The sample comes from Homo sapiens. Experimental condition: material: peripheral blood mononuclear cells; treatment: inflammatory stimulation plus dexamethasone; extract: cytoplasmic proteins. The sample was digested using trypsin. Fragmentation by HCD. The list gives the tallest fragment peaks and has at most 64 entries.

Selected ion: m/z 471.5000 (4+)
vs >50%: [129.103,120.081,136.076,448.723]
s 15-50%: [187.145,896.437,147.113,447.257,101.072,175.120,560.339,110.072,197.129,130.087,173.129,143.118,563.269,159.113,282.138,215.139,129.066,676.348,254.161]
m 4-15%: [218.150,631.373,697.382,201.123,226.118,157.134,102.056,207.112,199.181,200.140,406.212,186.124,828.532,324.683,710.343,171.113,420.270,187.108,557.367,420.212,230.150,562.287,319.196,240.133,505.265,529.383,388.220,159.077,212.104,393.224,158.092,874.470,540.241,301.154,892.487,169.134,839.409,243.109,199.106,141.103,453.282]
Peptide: RPHGDIYGINQ[+0.9840]ALGATAK (moderate) or RPHGDIYGIN[+0.9840]QALGATAK (very weak)
Positional isomers that this scan does not fully resolve.
Protein match: Diacylglycerol kinase alpha (DGKA, P23743) | Position in protein: 617-634 | Organism: Homo sapiens | Neutral mass: 1881.971 Da
Peak labels, taking the likeliest candidate:
101.072: GA-CO internal
110.072: immonium H
129.066: GA internal
129.103: y_1-H2O
130.087: y_1-NH3
136.076: immonium Y
143.118: GI-CO internal
147.113: y_1
171.113: GI internal
187.108: b_3-H2O(2+)
200.140: y_2-H2O
201.123: y_2-NH3
218.150: y_2
254.161: b_2
282.138: b_5(2+)
319.196: y_3
420.212: b_7(2+)
447.257: y_5
448.723: b_8(2+)
505.265: b_9(2+)
560.339: y_6
562.287: b_10(2+)
563.269: b_5
631.373: y_7
676.348: b_6
839.409: b_7
874.470: y_9
896.437: b_8